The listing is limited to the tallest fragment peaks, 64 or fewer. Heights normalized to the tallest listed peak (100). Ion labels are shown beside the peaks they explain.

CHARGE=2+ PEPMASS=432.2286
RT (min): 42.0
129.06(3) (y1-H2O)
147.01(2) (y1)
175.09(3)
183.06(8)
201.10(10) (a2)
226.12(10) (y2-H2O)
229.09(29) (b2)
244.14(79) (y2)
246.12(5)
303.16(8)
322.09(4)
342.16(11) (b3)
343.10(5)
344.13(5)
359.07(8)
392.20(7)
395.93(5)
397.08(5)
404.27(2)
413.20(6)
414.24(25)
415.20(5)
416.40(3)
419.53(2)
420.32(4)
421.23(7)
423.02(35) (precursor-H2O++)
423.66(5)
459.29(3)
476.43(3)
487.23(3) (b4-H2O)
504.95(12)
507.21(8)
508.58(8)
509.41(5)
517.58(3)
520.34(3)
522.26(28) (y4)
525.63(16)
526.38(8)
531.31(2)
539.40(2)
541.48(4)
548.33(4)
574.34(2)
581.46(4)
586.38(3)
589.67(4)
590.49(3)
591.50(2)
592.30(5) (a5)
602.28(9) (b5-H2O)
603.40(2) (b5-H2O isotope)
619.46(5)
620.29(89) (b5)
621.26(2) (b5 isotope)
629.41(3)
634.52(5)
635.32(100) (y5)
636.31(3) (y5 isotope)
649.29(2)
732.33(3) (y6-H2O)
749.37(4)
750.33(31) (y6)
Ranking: {"IDLYDPK": "confident, 99%"}
Mods: none | Elemental formula: C40H62N8O13 | Calculated monoisotopic mass: 862.4436 Da | Mass error: -1.1 ppm | Explained intensity: 65% | Bond coverage: 5 of 6 | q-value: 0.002 | Neutral mass: 862.443 Da | Residues the ladder does not order: Y4-D5

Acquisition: Digestion was done with trypsin. Recorded with CID fragmentation (instrument: LTQ Orbitrap Velos). MS2 resolution: low (0.5 m/z tolerance).